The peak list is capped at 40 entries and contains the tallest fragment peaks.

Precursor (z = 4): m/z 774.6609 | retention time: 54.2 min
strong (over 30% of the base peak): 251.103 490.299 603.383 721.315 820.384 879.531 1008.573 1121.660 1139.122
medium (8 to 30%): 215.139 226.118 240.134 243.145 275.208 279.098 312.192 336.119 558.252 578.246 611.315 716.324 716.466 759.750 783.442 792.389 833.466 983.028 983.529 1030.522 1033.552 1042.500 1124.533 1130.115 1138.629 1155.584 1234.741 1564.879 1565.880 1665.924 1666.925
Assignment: NKEGEYVPLTGNQTGC(+57.02)LLLEYILSQKK (confidence 99%)
Precursor error: +4.4 ppm
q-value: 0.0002
Protein: Phosphoglucomutase (Cthe_1265, A3DEW8)
Location: 315-341
Taxon: Acetivibrio thermocellus
Fragment ions: 275.208 y_2+, 490.299 y_4+, 603.383 y_5+, 716.466 y_6+, 879.531 y_7+, 1008.573 y_8+, 1121.660 y_9+, 1234.741 y_10+, 1564.879 y_13+, 1665.924 y_14+, 833.466 y_14++, 983.028 y_17++, 1033.552 y_18++, 1138.629 y_20++, 243.145 b_2+, 558.252 b_5+, 721.315 b_6+, 820.384 b_7+, 1030.522 b_9+, 1130.115 y_20-NH3++, 226.118 b_2-NH3+, 792.389 a_7+, 215.139 int(LT), 312.192 int(PLT), 611.315 int(PLTGNQ), 983.529 y_17++ 13C, 1139.122 y_20++ 13C, 1565.880 y_13+ 13C, 1666.925 y_14+ 13C

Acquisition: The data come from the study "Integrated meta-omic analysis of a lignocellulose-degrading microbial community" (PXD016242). Conditions of this sample: organism: SEM1b microbial consortium (Ruminiclostridium thermocellum, Coprothermobacter proteolyticus, Methanothermobacter thermautotrophicus and others); material: cells from culture; medium: spruce cellulose medium; time: 23 h. Enzymatic digestion was performed using trypsin. Note that the data were acquired on Q Exactive with HCD fragmentation.